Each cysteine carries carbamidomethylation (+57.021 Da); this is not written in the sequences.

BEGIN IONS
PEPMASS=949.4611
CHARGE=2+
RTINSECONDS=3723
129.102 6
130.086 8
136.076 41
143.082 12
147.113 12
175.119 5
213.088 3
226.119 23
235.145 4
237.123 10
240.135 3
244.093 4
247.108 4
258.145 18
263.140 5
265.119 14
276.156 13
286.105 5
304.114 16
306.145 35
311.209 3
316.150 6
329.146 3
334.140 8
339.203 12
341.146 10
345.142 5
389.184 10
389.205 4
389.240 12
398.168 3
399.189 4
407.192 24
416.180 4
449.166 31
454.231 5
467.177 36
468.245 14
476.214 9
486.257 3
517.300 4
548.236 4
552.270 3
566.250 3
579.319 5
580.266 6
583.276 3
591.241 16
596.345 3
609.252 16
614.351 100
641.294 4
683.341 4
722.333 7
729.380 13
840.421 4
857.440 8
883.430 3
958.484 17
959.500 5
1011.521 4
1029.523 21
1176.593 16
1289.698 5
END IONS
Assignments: 147.11 -> y1 +K, 276.16 -> y2 +E, 389.24 -> y3 +I, 517.30 -> y4 +Q, 614.35 -> y5 +P, 729.38 -> y6 +D, 857.44 -> y7 +Q, 958.48 -> y8 +T, 1029.52 -> y9 +A, 1176.59 -> y10 +F, 143.08 -> b1 +(carb)-V, 306.15 -> b2 +Y, 407.19 -> b3 +T, 609.25 -> b5 +SD, 722.33 -> b6 +L, 129.10 -> y1-H2O, 130.09 -> y1-NH3, 258.15 -> y2-H2O, 596.35 -> y5-H2O, 1011.52 -> y9-H2O, 389.18 -> b3-H2O, 476.21 -> b4-H2O, 591.24 -> b5-H2O, 213.09 -> internal-DP, 226.12 -> internal-PQ, 237.12 -> internal-YT-CO, 244.09 -> internal-QD, 247.11 -> internal-YT-H2O, 265.12 -> internal-YT, 286.11 -> internal-TSD-H2O, 304.11 -> internal-TSD, 316.15 -> internal-SDL, 339.20 -> internal-PQI, 341.15 -> internal-QDP, 345.14 -> internal-TQD, 416.18 -> internal-ATQD, 454.23 -> internal-DPQI, 467.18 -> internal-YTSD, 468.25 -> internal-PQIE, 136.08 -> Imm-Y
Putative peptide: (carb)-VYTSDLFATQDPQIEK - secure
Elemental formula: C84H128N20O30 | Theoretical neutral mass: 1896.9105 Da | Precursor mass error: -1.5 ppm | Explained intensity: 83% | Protein: Estradiol 17-beta-dehydrogenase 11 (HSD17B11, Q8NBQ5) | Location: 124-139 | Species: Homo sapiens | Precursor neutral mass: 1896.908 Da

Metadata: Taxon: Homo sapiens. Recorded for this sample: clinical group: histologically normal; time: adult; material: monocytes; extract: basic reversed-phase peptide fractionation; method: basic reversed-phase fractionation, LTQ Orbitrap Elite; fraction: 08. How were the ions fragmented? By HCD.